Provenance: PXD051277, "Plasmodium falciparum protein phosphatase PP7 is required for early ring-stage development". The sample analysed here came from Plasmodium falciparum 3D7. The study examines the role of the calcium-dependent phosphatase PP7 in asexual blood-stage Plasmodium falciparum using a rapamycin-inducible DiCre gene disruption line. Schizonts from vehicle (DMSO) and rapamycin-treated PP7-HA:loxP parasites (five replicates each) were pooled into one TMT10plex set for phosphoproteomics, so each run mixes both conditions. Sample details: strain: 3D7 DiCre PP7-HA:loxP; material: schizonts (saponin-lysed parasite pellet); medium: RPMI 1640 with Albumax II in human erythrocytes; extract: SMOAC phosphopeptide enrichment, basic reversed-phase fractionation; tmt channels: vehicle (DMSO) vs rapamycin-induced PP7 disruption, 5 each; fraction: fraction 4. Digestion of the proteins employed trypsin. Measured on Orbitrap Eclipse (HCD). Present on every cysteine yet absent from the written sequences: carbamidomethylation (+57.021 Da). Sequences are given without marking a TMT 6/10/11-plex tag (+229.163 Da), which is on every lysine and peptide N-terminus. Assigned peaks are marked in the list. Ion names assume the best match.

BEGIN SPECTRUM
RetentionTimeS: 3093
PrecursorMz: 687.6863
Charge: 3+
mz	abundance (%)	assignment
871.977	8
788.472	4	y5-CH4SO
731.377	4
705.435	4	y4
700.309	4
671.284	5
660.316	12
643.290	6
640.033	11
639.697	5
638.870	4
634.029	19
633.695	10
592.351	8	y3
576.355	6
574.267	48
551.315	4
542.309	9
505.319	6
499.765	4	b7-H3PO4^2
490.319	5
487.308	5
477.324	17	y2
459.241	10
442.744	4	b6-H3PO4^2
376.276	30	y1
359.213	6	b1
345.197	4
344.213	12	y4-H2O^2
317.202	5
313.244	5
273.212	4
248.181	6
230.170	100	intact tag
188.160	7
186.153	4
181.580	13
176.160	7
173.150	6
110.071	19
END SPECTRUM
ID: ESVRNS[+79.9663]NIM[+15.9949]IDTK - 50% / ES[+79.9663]VRNSNIM[+15.9949]IDTK - 45%
The fragments leave the site open.
Taxon: Plasmodium falciparum
Measured neutral mass: 2060.037 Da